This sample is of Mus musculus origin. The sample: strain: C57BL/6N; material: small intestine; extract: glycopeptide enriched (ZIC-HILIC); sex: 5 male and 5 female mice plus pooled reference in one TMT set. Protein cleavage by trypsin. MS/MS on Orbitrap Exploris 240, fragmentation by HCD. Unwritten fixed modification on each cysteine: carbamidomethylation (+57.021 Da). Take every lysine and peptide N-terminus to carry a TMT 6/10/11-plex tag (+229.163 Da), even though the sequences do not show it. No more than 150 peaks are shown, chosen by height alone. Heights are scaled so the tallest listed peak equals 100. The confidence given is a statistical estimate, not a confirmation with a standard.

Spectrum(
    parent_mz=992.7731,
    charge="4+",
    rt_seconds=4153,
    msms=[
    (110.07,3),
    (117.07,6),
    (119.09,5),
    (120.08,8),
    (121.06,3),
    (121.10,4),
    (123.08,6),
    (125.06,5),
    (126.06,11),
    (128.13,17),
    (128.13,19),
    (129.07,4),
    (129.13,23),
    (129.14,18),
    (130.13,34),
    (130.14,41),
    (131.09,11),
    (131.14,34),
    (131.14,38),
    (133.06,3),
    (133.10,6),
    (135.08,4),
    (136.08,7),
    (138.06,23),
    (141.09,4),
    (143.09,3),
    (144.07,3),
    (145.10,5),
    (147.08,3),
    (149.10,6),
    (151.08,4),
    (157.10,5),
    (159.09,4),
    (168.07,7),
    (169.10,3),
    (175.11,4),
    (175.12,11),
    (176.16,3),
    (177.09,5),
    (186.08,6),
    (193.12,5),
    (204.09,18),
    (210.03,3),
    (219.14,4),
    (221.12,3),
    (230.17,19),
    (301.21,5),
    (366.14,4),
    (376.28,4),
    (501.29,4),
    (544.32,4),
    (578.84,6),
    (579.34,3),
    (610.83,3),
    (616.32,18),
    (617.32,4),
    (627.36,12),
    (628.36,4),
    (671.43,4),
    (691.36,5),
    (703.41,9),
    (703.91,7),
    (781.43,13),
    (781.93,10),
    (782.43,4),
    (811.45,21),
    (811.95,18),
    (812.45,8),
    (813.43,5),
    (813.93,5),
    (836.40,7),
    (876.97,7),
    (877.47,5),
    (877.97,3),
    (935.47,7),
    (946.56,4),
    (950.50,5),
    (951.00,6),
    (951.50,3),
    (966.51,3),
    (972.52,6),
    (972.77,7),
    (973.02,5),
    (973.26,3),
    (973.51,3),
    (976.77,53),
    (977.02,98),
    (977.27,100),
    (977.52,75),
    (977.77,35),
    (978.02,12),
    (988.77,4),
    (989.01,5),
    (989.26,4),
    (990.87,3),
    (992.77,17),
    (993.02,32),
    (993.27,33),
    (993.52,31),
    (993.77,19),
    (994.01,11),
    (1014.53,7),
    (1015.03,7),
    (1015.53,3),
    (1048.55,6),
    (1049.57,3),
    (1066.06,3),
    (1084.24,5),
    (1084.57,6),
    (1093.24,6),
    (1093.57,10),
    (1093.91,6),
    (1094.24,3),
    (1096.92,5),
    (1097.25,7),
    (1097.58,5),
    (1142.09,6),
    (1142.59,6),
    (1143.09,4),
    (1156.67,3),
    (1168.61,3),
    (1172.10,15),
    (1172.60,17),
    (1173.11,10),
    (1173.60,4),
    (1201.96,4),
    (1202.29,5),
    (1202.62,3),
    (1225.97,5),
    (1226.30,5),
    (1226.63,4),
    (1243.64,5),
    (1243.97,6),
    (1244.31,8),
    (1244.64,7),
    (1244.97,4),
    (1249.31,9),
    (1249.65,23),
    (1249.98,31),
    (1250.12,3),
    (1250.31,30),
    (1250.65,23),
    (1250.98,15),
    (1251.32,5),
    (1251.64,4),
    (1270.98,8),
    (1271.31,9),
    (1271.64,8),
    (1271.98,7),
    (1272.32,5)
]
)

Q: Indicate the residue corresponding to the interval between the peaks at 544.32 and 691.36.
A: Between the peaks lies a gap of 147.04, matching methionine (M) with oxidation, for which the residue mass is 147.04.

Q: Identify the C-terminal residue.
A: Arginine, symbol R.

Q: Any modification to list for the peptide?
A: Yes, oxidation on M24.

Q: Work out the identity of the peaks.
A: y1 175.12, y5 544.32, y6 691.36, y9^2 610.83, y12^2 813.43, b1 301.21, b3 501.29, b4 616.32, b6 836.40, b7 935.47, b8 1048.55, b9^2 703.41, b11^2 811.45, b12^2 876.97, b13^2 950.50, b14^2 1014.53, b17^2 1172.10, b23^3 1093.24, y6-CH4SO 627.36, y9-CH4SO 1156.67, y9-CH4SO^2 578.84, y12-CH4SO^2 781.43, precursor-CH4SO^4 976.77, precursor^4 992.77, F immonium 120.08, Y immonium 136.08, tag ion 230.17, reporter 128.13, reporter 128.13, reporter 129.13, reporter 129.14, reporter 130.13, reporter 130.14, reporter 131.14, reporter 131.14, y9-CH4SO^2 iso1 579.34, b4 iso1 617.32, y6-CH4SO iso1 628.36, b9^2 iso1 703.91, y12-CH4SO^2 iso1 781.93, y12-CH4SO^2 iso2 782.43, b11^2 iso1 811.95, b11^2 iso2 812.45, y12^2 iso1 813.93, b12^2 iso1 877.47, b12^2 iso2 877.97, b13^2 iso1 951.00, b13^2 iso2 951.50, precursor-CH4SO^4 iso1 977.02, precursor-CH4SO^4 iso2 977.27, precursor-CH4SO^4 iso3 977.52, precursor^4 iso1 993.02, precursor^4 iso2 993.27, precursor^4 iso3 993.52, b14^2 iso1 1015.03, b14^2 iso2 1015.53, b8 iso1 1049.57, b23^3 iso1 1093.57, b23^3 iso2 1093.91, b23^3 iso3 1094.24, b17^2 iso1 1172.60, b17^2 iso2 1173.11, b17^2 iso3 1173.60

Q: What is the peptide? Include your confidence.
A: AAEDYGVIKTDMFQTVDLYEGKDM[Oxidation]AAVQR
Probability correct: 99%
Lower-ranked matches: nothing close

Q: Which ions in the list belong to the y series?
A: y1, y5, y6, y9 and y12.

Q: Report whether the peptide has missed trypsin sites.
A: Yes: after K9 and K22 (2 in all).

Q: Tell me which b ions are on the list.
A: b1, b3, b4, b6, b7, b8, b9, b11, b12, b13, b14, b17 and b23.